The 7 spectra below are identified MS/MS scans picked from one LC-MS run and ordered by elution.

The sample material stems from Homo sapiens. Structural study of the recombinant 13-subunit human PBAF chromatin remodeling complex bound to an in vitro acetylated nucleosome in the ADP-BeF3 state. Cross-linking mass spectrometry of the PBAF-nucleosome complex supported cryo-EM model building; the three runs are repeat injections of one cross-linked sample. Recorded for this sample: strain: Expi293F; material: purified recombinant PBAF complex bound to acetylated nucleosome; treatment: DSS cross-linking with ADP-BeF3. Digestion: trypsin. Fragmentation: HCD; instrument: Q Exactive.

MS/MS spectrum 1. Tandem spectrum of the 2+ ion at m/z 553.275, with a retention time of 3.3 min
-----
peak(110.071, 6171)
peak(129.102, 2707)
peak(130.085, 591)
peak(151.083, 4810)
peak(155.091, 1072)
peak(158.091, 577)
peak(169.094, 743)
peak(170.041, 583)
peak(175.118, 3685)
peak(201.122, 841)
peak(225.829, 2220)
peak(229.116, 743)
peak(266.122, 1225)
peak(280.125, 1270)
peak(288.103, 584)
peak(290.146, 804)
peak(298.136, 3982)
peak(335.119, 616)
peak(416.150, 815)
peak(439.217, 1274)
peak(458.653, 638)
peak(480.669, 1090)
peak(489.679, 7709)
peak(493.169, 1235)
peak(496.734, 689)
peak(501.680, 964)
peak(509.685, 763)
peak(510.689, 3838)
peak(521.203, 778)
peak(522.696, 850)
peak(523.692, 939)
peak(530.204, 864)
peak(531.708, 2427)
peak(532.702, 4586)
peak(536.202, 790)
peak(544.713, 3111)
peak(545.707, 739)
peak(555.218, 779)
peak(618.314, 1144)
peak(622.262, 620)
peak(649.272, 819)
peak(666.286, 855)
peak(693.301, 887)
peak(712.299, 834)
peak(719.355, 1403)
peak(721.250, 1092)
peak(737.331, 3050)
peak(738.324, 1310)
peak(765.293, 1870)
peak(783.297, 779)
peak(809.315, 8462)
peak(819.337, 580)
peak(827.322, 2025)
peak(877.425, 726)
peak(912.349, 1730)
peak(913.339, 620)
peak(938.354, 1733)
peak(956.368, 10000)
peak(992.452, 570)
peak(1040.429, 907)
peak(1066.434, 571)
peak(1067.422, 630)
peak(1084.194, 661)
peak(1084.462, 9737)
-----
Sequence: LDGTTKAEDR
Match confidence: high
Other possibilities: none found
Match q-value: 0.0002; From protein: SWI/SNF-related matrix-associated actin-dependent regulator of chromatin subfamily A member 4 (SMARCA4, P51532); Position in protein: 1126-1135
Interpreted peaks: 158.091 y1-NH3; 175.118 y1; 201.122 a2; 229.116 b2; 290.146 y2; 439.217 y8^2; 496.734 y9^2; 618.314 y5; 719.355 y6; 877.425 y8; 992.452 y9

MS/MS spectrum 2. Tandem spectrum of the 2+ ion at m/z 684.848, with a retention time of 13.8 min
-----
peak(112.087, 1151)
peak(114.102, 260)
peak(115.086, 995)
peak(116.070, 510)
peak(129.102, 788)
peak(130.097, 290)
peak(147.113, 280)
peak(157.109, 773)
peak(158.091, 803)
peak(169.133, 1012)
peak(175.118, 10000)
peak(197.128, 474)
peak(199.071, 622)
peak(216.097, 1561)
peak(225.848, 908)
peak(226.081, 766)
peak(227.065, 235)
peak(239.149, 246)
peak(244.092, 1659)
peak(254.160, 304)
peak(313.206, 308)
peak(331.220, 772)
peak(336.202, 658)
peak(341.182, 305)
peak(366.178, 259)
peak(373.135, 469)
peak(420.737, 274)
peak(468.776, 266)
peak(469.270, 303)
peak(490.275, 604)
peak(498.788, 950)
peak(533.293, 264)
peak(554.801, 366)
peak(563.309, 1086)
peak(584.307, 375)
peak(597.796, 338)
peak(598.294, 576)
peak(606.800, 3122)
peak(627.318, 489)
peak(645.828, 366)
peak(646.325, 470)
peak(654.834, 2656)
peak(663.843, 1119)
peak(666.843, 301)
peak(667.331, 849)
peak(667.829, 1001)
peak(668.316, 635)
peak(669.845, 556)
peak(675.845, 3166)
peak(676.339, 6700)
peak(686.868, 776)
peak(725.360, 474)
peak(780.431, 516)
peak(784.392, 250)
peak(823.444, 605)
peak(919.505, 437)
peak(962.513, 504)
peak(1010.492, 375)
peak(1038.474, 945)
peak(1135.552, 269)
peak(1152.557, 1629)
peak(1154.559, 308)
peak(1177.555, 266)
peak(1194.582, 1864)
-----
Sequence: NEEPVRSPERR
Match confidence: very high
Other possibilities: none found
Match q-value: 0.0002; From protein: SWI/SNF complex subunit SMARCC1 (SMARCC1, Q92922); Position in protein: 304-314
Interpreted peaks: 112.087 immonium R-NH3; 157.109 y1-H2O; 158.091 y1-NH3; 169.133 int PV-CO; 175.118 y1; 197.128 int PV; 216.097 a2; 226.081 b2-H2O; 227.065 b2-NH3; 244.092 b2; 313.206 y2-H2O; 331.220 y2; 373.135 b3; 490.275 y8-NH3^2; 498.788 y8^2; 554.801 y9-NH3^2; 563.309 y9^2; 597.796 b10^2; 627.318 y5-NH3; 675.845 parent-H2O^2; 676.339 parent-NH3^2; 725.360 b6; 1010.492 a9; 1038.474 b9; 1177.555 b10-NH3; 1194.582 b10

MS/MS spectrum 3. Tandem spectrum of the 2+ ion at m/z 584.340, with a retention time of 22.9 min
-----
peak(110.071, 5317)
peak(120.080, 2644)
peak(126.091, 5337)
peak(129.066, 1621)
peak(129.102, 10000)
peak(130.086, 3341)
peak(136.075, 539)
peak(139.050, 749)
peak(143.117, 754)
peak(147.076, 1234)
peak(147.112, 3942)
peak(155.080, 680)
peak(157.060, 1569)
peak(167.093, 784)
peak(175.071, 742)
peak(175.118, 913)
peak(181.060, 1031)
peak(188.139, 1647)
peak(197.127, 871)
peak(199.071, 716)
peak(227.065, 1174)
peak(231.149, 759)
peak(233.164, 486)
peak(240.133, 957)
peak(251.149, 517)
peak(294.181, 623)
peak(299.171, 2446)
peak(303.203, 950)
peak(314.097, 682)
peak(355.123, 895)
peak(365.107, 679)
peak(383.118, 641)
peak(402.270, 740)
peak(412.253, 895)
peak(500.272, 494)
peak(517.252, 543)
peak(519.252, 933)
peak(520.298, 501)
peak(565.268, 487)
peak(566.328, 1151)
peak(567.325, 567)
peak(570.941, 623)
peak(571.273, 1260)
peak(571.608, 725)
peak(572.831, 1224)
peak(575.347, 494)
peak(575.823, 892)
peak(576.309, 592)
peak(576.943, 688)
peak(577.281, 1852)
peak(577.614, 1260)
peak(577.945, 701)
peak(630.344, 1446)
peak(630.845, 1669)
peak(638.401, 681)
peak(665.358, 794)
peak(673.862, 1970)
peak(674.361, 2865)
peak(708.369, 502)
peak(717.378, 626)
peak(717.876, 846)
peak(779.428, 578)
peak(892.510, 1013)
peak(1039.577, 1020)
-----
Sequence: KFLEKEVFK
Match confidence: very high
Other possibilities: none found
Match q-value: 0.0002; From protein: Protein polybromo-1 (PBRM1, Q86U86); Position in protein: 1011-1019
Interpreted peaks: 120.080 immonium F; 129.102 y1-H2O; 130.086 y1-NH3; 147.112 y1; 294.181 y2; 520.298 y8^2; 575.823 parent-NH3^2; 779.428 y6; 892.510 y7; 1039.577 y8

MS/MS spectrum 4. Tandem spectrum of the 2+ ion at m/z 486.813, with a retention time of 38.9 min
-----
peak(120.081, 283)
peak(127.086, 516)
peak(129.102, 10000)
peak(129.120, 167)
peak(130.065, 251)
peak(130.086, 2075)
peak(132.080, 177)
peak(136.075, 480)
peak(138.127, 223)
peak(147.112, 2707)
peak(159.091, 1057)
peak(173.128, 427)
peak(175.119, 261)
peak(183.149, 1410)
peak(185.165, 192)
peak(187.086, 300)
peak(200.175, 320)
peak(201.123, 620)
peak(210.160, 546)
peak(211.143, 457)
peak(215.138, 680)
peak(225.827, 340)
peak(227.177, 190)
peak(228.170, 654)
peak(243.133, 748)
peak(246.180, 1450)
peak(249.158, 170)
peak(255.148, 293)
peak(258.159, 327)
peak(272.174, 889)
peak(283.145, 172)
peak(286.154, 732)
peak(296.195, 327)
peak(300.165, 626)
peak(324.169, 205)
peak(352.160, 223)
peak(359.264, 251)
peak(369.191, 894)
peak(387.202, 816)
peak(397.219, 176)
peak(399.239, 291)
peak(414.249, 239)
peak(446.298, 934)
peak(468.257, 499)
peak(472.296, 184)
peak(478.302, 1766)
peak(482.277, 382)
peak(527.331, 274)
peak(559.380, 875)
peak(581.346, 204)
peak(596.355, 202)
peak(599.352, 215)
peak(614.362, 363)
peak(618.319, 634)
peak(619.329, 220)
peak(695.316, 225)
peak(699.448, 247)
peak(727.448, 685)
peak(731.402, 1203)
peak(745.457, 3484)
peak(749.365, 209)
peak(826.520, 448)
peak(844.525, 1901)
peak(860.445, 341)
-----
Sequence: KVWLSIVK
Match confidence: very high
Other possibilities: none found
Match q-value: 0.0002; From protein: Chromatin-remodeling ATPase INO80 (INO80, Q9ULG1); Position in protein: 279-286
Interpreted peaks: 129.102 y1-H2O; 130.086 y1-NH3; 147.112 y1; 159.091 immonium W; 173.128 int LS-CO; 200.175 a2; 201.123 int LS; 210.160 b2-H2O; 211.143 b2-NH3; 215.138 y4-NH3^2; 228.170 b2; 246.180 y2; 258.159 int VW-CO; 286.154 int VW; 359.264 y3; 369.191 int WLS-H2O; 387.202 int WLS; 397.219 b3-NH3; 399.239 int VWL; 414.249 b3; 446.298 y4; 478.302 parent-NH3^2; 527.331 b4; 559.380 y5; 596.355 b5-H2O; 614.362 b5; 727.448 b6; 745.457 y6; 826.520 b7; 844.525 y7

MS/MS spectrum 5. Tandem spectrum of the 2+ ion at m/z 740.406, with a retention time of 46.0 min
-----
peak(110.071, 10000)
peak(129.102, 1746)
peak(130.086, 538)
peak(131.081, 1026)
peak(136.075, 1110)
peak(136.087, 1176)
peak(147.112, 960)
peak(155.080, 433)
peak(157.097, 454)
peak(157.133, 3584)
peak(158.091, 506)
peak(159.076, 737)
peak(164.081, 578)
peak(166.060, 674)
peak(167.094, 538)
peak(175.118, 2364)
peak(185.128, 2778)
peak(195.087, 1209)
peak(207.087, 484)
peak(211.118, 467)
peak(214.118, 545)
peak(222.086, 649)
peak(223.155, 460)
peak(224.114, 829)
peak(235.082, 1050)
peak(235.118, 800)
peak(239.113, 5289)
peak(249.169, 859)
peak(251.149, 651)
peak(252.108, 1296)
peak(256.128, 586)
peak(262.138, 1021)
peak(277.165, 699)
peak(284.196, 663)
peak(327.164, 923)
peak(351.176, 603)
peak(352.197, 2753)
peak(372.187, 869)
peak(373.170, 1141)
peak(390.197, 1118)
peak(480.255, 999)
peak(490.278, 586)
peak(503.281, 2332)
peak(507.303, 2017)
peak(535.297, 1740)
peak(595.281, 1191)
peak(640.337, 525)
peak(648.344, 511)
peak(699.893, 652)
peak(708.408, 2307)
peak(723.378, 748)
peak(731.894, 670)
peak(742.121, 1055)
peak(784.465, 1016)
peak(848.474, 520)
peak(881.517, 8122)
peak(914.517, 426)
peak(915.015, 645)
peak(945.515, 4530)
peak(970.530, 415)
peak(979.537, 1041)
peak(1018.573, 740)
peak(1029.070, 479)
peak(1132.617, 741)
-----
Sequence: AIVNHPSAALM[+15.9949]ALR
Match confidence: high
Other possibilities: none found
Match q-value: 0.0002; From protein: AT-rich interactive domain-containing protein 2 (ARID2, Q68CP9); Position in protein: 1732-1745
Interpreted peaks: 110.071 immonium H; 157.133 a2; 158.091 y1-NH3; 175.118 y1; 185.128 b2; 256.128 int PSA; 284.196 b3; 327.164 int PSAA; 351.176 int VNH; 507.303 a5; 535.297 b5; 648.344 y12^2; 708.408 parent-CH4SO^2; 731.894 parent-NH3^2; 784.465 y8-CH4SO; 881.517 y9-CH4SO; 945.515 y9; 1018.573 y10-CH4SO; 1132.617 y11-CH4SO

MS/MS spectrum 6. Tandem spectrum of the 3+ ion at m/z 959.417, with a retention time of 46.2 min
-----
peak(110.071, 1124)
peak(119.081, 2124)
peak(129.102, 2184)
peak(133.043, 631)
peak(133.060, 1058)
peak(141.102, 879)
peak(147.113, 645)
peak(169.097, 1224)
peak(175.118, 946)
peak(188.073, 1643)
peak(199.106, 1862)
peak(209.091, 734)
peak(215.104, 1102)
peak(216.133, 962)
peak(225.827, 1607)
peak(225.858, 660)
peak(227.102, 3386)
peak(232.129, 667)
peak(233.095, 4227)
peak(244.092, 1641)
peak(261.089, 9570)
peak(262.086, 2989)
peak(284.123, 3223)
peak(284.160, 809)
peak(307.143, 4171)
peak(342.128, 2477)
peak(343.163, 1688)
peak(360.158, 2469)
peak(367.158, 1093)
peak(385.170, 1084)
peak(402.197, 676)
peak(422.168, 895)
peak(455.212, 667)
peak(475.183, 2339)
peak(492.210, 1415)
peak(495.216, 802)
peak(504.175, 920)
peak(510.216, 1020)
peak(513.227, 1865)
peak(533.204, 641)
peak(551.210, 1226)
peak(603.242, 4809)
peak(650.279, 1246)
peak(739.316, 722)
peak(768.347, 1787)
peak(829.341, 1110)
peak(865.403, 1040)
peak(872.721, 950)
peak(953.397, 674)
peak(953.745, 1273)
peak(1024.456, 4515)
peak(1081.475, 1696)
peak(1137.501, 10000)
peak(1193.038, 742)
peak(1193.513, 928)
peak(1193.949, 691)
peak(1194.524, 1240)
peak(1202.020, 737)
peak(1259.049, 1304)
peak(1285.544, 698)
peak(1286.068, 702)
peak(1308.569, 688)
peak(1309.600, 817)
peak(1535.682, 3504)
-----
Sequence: MEVDQPEPADTQPEDISESKVEDC[+57.0215]K
Match confidence: very high
Other possibilities: none found
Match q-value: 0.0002; From protein: Histone acetyltransferase p300 (EP300, Q09472); Position in protein: 982-1006
Interpreted peaks: 129.102 y1-H2O; 133.043 immonium C(cam); 141.102 int PA-CO; 147.113 y1; 169.097 int PA; 199.106 int PE-CO; 209.091 int PE-H2O; 215.104 int VD; 216.133 int SK; 227.102 int PE; 233.095 a2; 244.092 int DQ; 261.089 b2; 284.123 int PAD; 307.143 y2; 342.128 int PED; 360.158 b3; 385.170 int PADT; 422.168 y3; 455.212 int PEDI; 475.183 b4; 504.175 int VEDC[+57.0215]; 510.216 int PEPAD; 513.227 int PADTQ; 533.204 y4-H2O; 551.210 y4; 603.242 b5; 650.279 y5; 768.347 y13^2; 829.341 b7; 865.403 y7; 872.721 y23^3; 953.745 parent-NH3^3; 1024.456 y18^2; 1081.475 y9; 1137.501 y20^2; 1259.049 y22^2; 1285.544 b23^2; 1308.569 y23^2; 1309.600 y11; 1535.682 y13

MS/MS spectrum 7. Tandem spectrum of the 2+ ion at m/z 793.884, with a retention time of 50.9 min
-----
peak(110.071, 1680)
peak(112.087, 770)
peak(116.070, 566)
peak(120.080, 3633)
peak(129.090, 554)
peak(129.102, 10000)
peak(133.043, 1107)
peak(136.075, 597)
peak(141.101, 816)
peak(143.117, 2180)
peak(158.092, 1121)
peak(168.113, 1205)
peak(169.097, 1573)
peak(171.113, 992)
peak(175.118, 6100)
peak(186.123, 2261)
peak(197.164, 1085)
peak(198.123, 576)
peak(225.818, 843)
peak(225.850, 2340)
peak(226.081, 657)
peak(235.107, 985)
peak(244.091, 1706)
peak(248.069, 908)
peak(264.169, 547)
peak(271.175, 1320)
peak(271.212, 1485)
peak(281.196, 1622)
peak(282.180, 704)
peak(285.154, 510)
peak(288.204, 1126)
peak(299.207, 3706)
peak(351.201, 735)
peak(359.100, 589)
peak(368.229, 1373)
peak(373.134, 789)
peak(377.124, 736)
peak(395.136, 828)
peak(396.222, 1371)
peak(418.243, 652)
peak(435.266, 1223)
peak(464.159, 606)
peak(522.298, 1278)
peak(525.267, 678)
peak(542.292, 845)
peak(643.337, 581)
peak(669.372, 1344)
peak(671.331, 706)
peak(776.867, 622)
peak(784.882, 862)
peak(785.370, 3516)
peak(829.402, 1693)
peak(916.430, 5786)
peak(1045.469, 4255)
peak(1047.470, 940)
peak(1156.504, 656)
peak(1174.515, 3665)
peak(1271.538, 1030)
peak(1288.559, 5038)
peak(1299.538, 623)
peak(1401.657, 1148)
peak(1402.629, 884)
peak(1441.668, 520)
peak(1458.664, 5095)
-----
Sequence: KGINEESC[+57.0215]FSFLR
Match confidence: very high
Other possibilities: none found
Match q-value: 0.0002; From protein: Chromatin-remodeling ATPase INO80 (INO80, Q9ULG1); Position in protein: 880-892
Interpreted peaks: 112.087 immonium R-NH3; 120.080 immonium F; 133.043 immonium C(cam); 143.117 int GI-CO; 158.092 y1-NH3; 168.113 b2-H2O; 169.097 b2-NH3; 171.113 int GI; 175.118 y1; 186.123 b2; 226.081 int NE-H2O; 235.107 int FS; 244.091 int NE; 248.069 int SC[+57.0215]; 271.175 y2-NH3; 271.212 a3; 281.196 b3-H2O; 282.180 b3-NH3; 285.154 int GIN; 288.204 y2; 299.207 b3; 373.134 int NEE; 377.124 int SC[+57.0215]F-H2O; 395.136 int SC[+57.0215]F; 396.222 b4-NH3; 418.243 y3-NH3; 435.266 y3; 522.298 y4; 525.267 b5-NH3; 542.292 b5; 643.337 a6; 669.372 y5; 671.331 b6; 784.882 parent-H2O^2; 785.370 parent-NH3^2; 829.402 y6; 916.430 y7; 1045.469 y8; 1156.504 y9-H2O; 1174.515 y9; 1271.538 y10-NH3; 1288.559 y10; 1401.657 y11; 1458.664 y12